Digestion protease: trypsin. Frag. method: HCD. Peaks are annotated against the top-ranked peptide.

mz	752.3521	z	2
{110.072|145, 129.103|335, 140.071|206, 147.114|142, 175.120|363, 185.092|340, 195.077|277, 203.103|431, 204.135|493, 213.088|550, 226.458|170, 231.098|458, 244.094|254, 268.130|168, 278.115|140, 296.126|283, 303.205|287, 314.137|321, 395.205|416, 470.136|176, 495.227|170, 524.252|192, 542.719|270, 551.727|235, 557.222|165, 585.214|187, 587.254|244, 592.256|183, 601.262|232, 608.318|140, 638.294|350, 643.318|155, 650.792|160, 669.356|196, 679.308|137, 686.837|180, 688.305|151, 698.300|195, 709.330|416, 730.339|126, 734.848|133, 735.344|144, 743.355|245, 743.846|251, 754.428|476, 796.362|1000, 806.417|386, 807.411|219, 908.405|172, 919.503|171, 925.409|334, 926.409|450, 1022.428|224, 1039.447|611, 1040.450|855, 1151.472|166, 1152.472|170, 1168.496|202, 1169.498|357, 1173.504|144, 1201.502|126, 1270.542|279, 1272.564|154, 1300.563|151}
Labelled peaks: nothing assigned
Top hit: no confident match
Observed mass: 1502.690 Da